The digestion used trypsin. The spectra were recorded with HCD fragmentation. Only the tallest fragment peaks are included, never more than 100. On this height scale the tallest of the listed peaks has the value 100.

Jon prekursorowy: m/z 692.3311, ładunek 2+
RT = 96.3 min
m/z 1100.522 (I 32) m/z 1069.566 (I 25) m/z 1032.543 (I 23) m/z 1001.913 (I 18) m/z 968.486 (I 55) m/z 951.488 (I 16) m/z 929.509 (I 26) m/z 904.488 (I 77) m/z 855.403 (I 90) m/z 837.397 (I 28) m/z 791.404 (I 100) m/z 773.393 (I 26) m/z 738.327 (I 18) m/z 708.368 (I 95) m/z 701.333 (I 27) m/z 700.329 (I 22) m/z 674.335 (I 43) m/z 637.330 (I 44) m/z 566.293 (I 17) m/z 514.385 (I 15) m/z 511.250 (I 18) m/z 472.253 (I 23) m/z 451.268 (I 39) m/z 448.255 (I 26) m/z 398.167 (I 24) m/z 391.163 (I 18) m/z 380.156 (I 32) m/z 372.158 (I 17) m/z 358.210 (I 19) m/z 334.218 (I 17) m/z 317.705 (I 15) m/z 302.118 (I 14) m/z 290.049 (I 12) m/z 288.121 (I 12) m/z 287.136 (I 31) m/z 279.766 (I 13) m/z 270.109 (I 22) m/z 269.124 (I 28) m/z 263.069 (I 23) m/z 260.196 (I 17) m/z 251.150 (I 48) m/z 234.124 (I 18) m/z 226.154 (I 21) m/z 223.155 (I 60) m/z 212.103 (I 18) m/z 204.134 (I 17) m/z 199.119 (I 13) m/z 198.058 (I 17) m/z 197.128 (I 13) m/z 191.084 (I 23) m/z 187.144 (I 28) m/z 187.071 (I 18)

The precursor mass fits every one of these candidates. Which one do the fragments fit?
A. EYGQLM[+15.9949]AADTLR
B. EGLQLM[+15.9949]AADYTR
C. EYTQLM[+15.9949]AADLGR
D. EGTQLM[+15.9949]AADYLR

The answer is D. Looking at matched b and y ions, we get 1 for A, 1 for B, 0 for C and 8 for D.

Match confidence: 0.99
Fragment ions:
| m/z | ion |
|---|---|
| 791.404 | y7-CH4SO+ |
| 708.368 | y6+ |
| 855.403 | y7+ |
| 904.488 | y8-CH4SO+ |
| 968.486 | y8+ |
| 637.330 | y5+ |
| 451.268 | y3+ |
| 287.136 | int GTQ |
| 269.124 | int GTQ-H2O |
| 837.397 | y7-H2O+ |
| 398.167 | b4-H2O+ |
| 1032.543 | y9-CH4SO+ |
| 270.109 | b3-H2O+ |
| 187.071 | b2+ |
| 511.250 | b5-H2O+ |
| 566.293 | y4+ |
| 288.121 | b3+ |